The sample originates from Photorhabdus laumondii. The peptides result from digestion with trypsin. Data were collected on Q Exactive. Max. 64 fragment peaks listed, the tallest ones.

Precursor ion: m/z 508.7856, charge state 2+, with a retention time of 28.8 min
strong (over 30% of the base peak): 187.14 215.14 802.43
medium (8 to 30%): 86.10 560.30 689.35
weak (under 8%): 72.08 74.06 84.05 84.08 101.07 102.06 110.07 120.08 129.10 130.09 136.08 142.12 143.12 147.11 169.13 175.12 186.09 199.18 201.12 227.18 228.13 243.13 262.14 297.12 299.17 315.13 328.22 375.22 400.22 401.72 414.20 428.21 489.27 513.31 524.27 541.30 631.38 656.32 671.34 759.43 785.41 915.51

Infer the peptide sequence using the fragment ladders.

At charge 2+, a precursor m/z of 508.7856 gives a neutral mass of 1015.557 Da.

From a start of water plus a proton (19.018), the y ions read from the C-terminal end:
y1 147.11: +128.09 = K
y2 262.14: +115.03 = D
y3 375.22: +113.08 = L/I
y4 489.27: +114.05 = N
y5 560.30: +71.03 = A
y6 689.35: +129.05 = E
y7 802.43: +113.08 = L/I
y8 915.51: +113.08 = L/I
Beyond the last y ion, up to the whole peptide (MH+): 101.05 = T

b ions: N-terminus first, starting mass one proton (1.007):
b2 215.14: +214.13 = tentatively L/I + T, order unknown
b3 328.22: +113.08 = L/I

The match is the peptide TLLEANIDK. Its calculated mass is 1015.555 Da. The ladders do not distinguish L from I.

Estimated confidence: firm
Fragment assignments: 147.11 -> y1 +K | 262.14 -> y2 +D | 375.22 -> y3 +I | 489.27 -> y4 +N | 560.30 -> y5 +A | 689.35 -> y6 +E | 802.43 -> y7 +L | 401.72 -> y7^2+ | 915.51 -> y8 +L | 215.14 -> b2 +TL | 328.22 -> b3 +L | 129.10 -> y1-H2O | 130.09 -> y1-NH3 | 671.34 -> y6-H2O | 785.41 -> y7-NH3 | 74.06 -> a1 | 187.14 -> a2 | 186.09 -> internal-AN | 199.18 -> internal-LL-CO | 227.18 -> internal-LL | 228.13 -> internal-NI | 243.13 -> internal-LE | 297.12 -> internal-EAN-H2O | 299.17 -> internal-ANI | 315.13 -> internal-EAN | 414.20 -> internal-ANID | 428.21 -> internal-LEAN | 84.05 -> imm E-H2O | 84.08 -> imm K-NH3 | 86.10 -> imm L/I | 102.06 -> imm E